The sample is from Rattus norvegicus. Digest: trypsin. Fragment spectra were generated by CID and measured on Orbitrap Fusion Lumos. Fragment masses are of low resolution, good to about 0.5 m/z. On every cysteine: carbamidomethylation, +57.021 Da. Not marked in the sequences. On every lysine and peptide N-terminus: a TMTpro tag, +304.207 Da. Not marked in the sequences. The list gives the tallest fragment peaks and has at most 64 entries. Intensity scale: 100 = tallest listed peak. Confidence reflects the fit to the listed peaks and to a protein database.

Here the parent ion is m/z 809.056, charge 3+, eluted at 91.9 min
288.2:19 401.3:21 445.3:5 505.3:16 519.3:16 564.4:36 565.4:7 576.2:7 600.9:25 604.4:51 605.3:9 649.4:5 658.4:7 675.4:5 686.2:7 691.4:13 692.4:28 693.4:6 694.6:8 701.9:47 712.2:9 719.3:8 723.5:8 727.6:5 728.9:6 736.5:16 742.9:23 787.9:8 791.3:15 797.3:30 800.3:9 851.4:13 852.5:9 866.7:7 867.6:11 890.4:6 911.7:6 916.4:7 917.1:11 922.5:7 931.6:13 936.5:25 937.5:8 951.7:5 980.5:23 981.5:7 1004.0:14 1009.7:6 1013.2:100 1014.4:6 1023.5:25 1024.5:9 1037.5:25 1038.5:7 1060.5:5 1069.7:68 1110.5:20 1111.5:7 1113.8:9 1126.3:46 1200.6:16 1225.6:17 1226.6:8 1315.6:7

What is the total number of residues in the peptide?
Length: 18 residues.

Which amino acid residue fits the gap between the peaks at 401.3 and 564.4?
It works out to 163.1, which fits tyrosine (Y) (residue mass 163.1).

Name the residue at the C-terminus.
R (arginine).

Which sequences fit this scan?
TVVSCEGYDSSEDQYILR, very high

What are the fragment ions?
m/z 1013.2: b15²⁺
m/z 1069.7: b16²⁺
m/z 604.4: b3
m/z 701.9: b10²⁺
m/z 1126.3: b17²⁺
m/z 564.4: y4
m/z 692.4: y5
m/z 1023.5: y8
m/z 600.9: b8²⁺
m/z 936.5: y7
m/z 1037.5: b7
m/z 980.5: b6
m/z 401.3: y3
m/z 1110.5: y9
m/z 288.2: y2
m/z 1225.6: y10
m/z 519.3: b7²⁺
m/z 1200.6: b8
m/z 736.5: b11-H2O²⁺
m/z 505.3: b2
m/z 1004.0: b15-H2O²⁺
m/z 691.4: b4
m/z 851.4: b5
m/z 931.6: b14²⁺
m/z 867.6: b13²⁺
m/z 852.5: b5 M+1
m/z 605.3: b3 M+1
m/z 1024.5: y8 M+1
m/z 723.5: y12²⁺
m/z 1226.6: y10 M+1
m/z 787.9: y13²⁺
m/z 937.5: y7 M+1
m/z 658.4: b9²⁺
m/z 565.4: y4 M+1
m/z 1111.5: y9 M+1
m/z 1315.6: b9
m/z 981.5: b6 M+1
m/z 1038.5: b7 M+1
m/z 922.5: b14-H2O²⁺
m/z 693.4: y5 M+1
m/z 911.7: y15²⁺
m/z 675.4: y5-NH3
m/z 1060.5: b16-H2O²⁺
m/z 649.4: b9-H2O²⁺

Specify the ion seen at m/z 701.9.
Identity of m/z 701.9: b10²⁺ - the first 10 residues (TVVSCEGYDS), charge 2+.